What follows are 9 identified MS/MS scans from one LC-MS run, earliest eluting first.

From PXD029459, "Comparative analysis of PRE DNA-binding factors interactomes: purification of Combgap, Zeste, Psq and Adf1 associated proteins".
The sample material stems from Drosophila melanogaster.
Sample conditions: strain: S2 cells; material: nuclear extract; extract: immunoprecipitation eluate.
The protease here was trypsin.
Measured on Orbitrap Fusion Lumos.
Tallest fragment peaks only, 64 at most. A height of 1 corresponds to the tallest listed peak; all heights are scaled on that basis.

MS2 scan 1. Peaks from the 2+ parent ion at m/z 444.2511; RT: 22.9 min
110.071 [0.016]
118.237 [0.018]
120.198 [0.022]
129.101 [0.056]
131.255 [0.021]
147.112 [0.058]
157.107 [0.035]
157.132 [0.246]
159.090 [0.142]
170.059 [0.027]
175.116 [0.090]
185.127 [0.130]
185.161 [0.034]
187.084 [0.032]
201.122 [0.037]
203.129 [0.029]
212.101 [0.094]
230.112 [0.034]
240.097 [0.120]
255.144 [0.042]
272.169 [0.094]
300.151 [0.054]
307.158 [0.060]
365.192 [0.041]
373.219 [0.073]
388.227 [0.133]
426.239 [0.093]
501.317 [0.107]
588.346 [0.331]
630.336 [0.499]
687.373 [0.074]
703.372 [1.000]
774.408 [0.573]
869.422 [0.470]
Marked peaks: y1 +R at 175.12, y3 +VN at 388.23, y4 +I at 501.32, y5 +S at 588.35, y6 +D at 703.37, y7 +A at 774.41, b2 +LA at 185.13, b3 +D at 300.15, y1-H2O at 157.11, a2 at 157.13, int. SI at 201.12
Leading candidate: LADSIVNR (very high)
Chemical formula: C37H66N12O13 | Order not shown by the fragments: V6-N7

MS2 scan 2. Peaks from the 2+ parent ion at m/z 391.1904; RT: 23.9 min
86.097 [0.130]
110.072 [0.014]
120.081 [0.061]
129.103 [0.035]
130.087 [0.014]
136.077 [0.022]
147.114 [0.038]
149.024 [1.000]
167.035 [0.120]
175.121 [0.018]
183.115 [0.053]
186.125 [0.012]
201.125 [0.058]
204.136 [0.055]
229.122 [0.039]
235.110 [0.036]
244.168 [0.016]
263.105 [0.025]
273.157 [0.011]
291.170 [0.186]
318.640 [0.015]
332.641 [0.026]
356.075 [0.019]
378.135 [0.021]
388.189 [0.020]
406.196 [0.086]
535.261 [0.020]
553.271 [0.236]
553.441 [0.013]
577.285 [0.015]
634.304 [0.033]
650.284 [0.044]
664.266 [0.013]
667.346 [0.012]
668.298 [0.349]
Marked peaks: y1 +K at 147.11, y2 +G at 204.14, y3 +S at 291.17, y4 +D at 406.20, y5 +F at 553.27, y6 +D at 668.30, b2 +LD at 229.12, y1-H2O at 129.10, y1-NH3 at 130.09, y2-H2O at 186.13, y3-H2O at 273.16, y4-H2O at 388.19, y5-H2O at 535.26, y6-H2O at 650.28, a2 at 201.13, int. DF-CO at 235.11, int. DF at 263.11, int. DFD at 378.14, immonium L/I at 86.10, immonium F at 120.08
Leading candidate: LDFDSGK (very high)
Chemical formula: C34H52N8O13 | Order not shown by the fragments: none

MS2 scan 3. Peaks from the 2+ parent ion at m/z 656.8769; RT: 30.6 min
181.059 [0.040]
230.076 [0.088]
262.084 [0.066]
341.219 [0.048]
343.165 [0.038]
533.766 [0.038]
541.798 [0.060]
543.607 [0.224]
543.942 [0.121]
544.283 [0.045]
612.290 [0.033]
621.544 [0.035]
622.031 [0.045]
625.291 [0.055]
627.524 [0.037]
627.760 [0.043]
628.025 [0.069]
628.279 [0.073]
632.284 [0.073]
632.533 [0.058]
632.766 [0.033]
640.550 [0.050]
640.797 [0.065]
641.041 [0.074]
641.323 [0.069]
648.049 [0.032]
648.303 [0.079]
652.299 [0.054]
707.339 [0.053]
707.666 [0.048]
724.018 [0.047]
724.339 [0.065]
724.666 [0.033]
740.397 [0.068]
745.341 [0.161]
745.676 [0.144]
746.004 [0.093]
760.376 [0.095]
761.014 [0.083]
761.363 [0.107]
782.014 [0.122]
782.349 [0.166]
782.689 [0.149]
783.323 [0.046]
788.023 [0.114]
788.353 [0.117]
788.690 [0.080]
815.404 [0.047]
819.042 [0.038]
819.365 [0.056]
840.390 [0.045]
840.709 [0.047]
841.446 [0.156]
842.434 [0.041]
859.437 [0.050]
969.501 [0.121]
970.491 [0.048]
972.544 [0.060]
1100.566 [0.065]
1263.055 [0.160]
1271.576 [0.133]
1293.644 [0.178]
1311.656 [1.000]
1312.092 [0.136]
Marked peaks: y7 at 760.38, y8 +V at 859.44, y9 +L at 972.54, b3 +IVQ at 341.22, y8-H2O at 841.45, y8-NH3 at 842.43, y10-H2O++ at 541.80
Leading candidate: IVQLVSETAQPK (high)
Chemical formula: C58H101N15O19 | Order not shown by the fragments: I1-Q3, S6-K12

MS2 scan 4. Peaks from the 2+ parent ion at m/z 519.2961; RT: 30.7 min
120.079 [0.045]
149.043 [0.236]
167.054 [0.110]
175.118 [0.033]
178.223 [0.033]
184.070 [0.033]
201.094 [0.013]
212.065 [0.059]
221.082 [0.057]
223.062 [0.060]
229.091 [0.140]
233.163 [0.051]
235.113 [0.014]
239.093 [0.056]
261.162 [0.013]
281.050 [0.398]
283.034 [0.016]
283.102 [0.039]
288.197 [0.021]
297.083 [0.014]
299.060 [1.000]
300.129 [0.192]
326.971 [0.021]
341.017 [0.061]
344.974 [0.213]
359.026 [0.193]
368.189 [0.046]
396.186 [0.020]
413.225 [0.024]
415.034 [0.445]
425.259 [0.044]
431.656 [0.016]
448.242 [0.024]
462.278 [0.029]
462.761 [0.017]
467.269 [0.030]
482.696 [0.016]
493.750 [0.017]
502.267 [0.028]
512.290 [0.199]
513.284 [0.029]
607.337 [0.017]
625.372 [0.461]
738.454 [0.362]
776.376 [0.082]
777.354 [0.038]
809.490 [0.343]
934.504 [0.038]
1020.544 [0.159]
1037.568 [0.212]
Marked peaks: y1 +R at 175.12, y3 +HL at 425.26, y4 +S at 512.29, y5 +L at 625.37, y6 +L at 738.45, y7 +A at 809.49, b2 +NN at 229.09, b3 +A at 300.13, b2-NH3 at 212.07, b3-NH3 at 283.10, b4-NH3 at 396.19, a2 at 201.09
Leading candidate: NNALLSHLR (very high)
Chemical formula: C44H76N16O13 | Order not shown by the fragments: H7-L8

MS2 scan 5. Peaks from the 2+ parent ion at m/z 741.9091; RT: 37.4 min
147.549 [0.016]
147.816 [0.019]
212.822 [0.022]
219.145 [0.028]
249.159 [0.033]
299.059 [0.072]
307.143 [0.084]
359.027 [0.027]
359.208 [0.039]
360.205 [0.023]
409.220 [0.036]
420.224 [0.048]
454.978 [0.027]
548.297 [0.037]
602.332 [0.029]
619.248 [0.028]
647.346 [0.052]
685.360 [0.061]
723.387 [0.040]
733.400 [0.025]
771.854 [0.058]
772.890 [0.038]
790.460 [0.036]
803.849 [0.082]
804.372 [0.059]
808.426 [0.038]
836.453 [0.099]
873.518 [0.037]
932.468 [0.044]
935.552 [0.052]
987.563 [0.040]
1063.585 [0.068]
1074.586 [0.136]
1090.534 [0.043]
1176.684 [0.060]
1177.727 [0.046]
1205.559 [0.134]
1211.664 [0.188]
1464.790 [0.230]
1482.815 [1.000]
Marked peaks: y2 +C[+57.0215]K at 307.14, y3 +L at 420.22, y4 +Q at 548.30, y5 +V at 647.35, y7 +LI at 873.52, y8 +N at 987.56, y9 +S at 1074.59, y10 +H at 1211.66, y12++ +GT at 685.36, b4 at 409.22, b7 +SNL at 723.39, b8 +I at 836.45, b10 +VQ at 1063.59, b11 +L at 1176.68, prec-NH3++ at 733.40, prec at 1482.82
Leading candidate: IGTHSNLIVQLC[+57.0215]K (very high)
Chemical formula: C64H111N19O19S | Order not shown by the fragments: G2-T3, C12-K13

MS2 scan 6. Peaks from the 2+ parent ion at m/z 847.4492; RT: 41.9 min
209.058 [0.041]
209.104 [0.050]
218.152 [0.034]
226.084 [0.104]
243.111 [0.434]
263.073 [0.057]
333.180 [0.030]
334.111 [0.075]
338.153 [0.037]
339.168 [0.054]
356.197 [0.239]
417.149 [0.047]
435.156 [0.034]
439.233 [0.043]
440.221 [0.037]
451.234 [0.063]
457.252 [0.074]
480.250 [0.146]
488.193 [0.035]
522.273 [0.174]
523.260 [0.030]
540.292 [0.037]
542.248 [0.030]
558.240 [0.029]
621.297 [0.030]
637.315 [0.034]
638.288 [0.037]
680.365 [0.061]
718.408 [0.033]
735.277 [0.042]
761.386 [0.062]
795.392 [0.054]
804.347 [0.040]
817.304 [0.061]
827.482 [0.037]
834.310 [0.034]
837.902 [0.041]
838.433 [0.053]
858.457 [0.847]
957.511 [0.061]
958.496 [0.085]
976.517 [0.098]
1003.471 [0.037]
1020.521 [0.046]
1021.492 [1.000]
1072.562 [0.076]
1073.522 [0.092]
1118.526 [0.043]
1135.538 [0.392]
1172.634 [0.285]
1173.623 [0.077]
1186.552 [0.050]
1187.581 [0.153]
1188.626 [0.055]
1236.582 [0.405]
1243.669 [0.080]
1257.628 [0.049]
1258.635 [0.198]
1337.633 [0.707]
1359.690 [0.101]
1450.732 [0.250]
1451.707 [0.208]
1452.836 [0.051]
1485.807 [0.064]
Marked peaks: y9 at 976.52, y11 +PV at 1172.63, y12 +A at 1243.67, y14 +EL at 1485.81, b2 +HA at 209.10, b3 +E at 338.15, b4 +L at 451.23, b5 +A at 522.27, y9-H2O at 958.50, y9-NH3++ at 480.25, prec-H2O++ at 838.43
Leading candidate: HAELAPVPDTAGFIQK (high)
Chemical formula: C77H120N20O23 | Order not shown by the fragments: H1-A2, P6-V7, P8-K16
Further peaks fit a co-eluting peptide: M[+15.9949]DATANDVPPEFNVR, 2+, precursor 846.39. Ions: b2 at 263.07, b3 at 334.11, b4 at 435.16, y7 at 858.46, y11 at 1257.63

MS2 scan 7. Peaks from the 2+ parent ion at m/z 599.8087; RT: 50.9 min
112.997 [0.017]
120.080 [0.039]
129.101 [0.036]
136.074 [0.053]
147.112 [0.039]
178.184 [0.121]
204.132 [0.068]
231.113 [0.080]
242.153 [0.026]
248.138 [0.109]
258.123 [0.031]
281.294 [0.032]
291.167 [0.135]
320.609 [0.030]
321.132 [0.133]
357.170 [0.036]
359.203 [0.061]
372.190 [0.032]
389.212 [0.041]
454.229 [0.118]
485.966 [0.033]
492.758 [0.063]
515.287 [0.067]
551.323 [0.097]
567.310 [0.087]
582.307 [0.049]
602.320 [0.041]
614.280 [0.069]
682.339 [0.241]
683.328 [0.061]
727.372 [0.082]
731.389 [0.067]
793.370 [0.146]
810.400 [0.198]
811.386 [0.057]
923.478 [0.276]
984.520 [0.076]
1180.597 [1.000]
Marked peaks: y1 +K at 147.11, y2 +G at 204.13, y3 +S at 291.17, y4 +Y at 454.23, y5 +L at 567.31, y6 +D at 682.34, y7 +Q at 810.40, y8 +L at 923.48, b3 +QFL at 389.21, y1-H2O at 129.10, y7-NH3 at 793.37, b2-H2O at 258.12, b3-NH3 at 372.19, b6-H2O at 727.37, a2 at 248.14, immonium F at 120.08, immonium Y at 136.07
Leading candidate: QFLQDLYSGK (very high)
Chemical formula: C55H83N13O17 | Order not shown by the fragments: Q1-F2

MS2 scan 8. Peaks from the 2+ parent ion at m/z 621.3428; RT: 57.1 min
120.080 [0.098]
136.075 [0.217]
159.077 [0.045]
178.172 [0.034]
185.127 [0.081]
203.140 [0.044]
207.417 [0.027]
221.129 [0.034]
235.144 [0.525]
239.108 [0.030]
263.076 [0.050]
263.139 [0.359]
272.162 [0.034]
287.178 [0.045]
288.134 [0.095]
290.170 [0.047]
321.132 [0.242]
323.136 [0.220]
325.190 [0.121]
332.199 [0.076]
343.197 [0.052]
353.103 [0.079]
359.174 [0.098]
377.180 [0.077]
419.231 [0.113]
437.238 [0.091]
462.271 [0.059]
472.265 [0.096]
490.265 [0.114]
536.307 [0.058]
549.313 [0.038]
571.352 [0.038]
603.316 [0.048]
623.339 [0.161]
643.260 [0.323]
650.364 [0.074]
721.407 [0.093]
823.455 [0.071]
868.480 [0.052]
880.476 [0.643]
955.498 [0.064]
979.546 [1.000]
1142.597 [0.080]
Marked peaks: y4 at 536.31, y5 +S at 623.34, y7 +SI at 823.46, y8 +G at 880.48, y9 +V at 979.55, b2 +VY at 263.14, b4 +VG at 419.23, a2 at 235.14, immonium F at 120.08, immonium Y at 136.08
Leading candidate: VYVGSISFELK (very high)
Chemical formula: C59H92N12O17 | Order not shown by the fragments: V1-Y2, S5-I6, F8-K11

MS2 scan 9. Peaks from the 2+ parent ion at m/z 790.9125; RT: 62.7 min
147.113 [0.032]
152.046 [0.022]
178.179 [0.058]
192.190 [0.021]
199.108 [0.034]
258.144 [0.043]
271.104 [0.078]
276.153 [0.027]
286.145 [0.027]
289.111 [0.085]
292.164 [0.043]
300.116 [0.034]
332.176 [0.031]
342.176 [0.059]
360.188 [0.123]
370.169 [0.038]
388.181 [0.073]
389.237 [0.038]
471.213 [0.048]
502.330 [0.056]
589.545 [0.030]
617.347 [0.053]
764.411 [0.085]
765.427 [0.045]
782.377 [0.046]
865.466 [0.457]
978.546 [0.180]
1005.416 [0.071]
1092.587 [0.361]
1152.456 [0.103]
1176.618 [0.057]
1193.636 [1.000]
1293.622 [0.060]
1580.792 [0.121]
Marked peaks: y1 +K at 147.11, y2 +E at 276.15, y3 +L at 389.24, y5 +DL at 617.35, y6 +F at 764.41, y7 +T at 865.47, y8 +L at 978.55, y9 +N at 1092.59, y10 +T at 1193.64, b4 at 289.11, b5 +V at 388.18, y2-H2O at 258.14, y10-NH3 at 1176.62, b4-H2O at 271.10, b5-H2O at 370.17, b6-H2O at 471.21, a5 at 360.19
Leading candidate: SGSGVTNLTFDLLEK (very high)
Chemical formula: C69H113N17O25 | Order not shown by the fragments: S1-G4, D11-L12